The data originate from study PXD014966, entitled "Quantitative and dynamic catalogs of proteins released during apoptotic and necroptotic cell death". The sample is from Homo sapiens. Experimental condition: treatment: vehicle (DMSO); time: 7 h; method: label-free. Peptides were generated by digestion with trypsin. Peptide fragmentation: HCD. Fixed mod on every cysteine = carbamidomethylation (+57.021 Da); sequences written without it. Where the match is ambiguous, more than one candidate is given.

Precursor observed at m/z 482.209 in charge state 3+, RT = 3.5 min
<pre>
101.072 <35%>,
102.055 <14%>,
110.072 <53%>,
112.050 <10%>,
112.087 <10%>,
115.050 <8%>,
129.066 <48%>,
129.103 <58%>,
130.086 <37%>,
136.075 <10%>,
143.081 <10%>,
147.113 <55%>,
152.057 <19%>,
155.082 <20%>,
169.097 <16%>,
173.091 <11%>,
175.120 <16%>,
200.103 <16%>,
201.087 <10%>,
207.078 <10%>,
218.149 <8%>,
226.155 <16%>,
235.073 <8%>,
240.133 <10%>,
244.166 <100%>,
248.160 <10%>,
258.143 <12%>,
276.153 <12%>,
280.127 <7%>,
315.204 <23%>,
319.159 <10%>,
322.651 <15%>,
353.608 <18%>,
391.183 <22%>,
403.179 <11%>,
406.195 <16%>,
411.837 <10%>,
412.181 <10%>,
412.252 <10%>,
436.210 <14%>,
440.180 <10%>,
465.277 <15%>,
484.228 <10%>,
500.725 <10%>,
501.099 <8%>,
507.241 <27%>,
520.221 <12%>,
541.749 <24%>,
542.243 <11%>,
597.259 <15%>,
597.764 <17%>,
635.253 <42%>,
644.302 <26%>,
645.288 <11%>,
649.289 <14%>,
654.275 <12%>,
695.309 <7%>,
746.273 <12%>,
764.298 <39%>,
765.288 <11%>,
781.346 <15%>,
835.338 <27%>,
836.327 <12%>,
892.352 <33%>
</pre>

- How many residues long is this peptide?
  The peptide is 13 residues long.

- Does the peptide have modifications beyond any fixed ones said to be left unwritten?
  Yes. Modification entry: oxidation on M1.

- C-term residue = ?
  Lysine (K)

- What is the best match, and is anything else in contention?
  M[Oxidation]SQDSVHHTSGDK
Posterior probability: 0.99
Lower-ranked matches: none in contention

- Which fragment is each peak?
  101.072 (Q immonium) | 110.072 (H immonium) | 129.103 (y1-H2O) | 130.086 (y1-NH3) | 147.113 (y1) | 207.078 (a2) | 235.073 (b2) | 319.159 (y3) | 322.651 (y6^2) | 391.183 (y7^2) | 406.195 (y4) | 484.228 (y9^2) | 507.241 (y5) | 520.221 (b9^2) | 541.749 (y10^2) | 597.259 (y11-NH3^2) | 597.764 (y11-NH3^2 M+1) | 644.302 (y6) | 649.289 (y12^2) | 781.346 (y7)
Likely co-fragmented peptide: AGAEDDEEK (2+, m/z 482.20): 129.066 (b2) | 200.103 (b3) | 276.153 (y2) | 635.253 (y5) | 764.298 (y6) | 892.352 (y8)